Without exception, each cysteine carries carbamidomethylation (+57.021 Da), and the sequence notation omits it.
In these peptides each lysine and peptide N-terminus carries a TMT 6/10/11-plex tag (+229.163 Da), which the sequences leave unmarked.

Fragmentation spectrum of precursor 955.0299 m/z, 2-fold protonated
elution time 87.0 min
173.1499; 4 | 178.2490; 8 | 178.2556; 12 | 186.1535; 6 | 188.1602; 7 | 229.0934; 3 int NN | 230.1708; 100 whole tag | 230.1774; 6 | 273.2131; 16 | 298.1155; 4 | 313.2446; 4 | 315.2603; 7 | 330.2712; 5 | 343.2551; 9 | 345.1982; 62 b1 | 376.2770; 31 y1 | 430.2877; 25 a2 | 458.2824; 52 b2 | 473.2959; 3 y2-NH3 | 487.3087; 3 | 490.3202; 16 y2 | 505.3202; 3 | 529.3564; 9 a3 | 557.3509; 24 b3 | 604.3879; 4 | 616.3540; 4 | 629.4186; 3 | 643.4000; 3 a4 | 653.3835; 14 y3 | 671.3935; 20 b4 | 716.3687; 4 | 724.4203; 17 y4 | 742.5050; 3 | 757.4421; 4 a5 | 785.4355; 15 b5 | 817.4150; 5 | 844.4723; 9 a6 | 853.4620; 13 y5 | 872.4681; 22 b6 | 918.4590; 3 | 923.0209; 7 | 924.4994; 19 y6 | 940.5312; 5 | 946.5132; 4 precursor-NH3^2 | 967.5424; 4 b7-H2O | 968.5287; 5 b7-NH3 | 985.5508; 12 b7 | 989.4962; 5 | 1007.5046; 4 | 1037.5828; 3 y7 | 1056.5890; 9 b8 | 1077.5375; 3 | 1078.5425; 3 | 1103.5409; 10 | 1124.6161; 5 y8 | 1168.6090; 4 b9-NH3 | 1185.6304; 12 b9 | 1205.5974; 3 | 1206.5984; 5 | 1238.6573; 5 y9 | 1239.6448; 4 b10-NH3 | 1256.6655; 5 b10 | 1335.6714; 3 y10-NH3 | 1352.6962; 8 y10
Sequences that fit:
- DLVNNSIAEAYNK 0.99
PTMs: only the fixed ones; Chemical formula: C78[13C]8H139N19[15N]2O27; Calculated monoisotopic mass: 1908.0358 Da; Precursor error: +4.9 ppm; Protein's organism: Desulfitobacterium hafniense; Measured neutral mass: 1908.045 Da; Order taken from the database: none

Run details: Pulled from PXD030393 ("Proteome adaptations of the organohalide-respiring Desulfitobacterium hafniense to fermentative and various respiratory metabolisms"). The material is from Desulfitobacterium hafniense DCB-2. Conditions of this sample: strain: DCB-2; material: cells; extract: OFF-Gel peptide fraction; fraction: 01. Protein digestion was performed with trypsin. The instrument in this experiment was Orbitrap Fusion Lumos; ions were fragmented by HCD.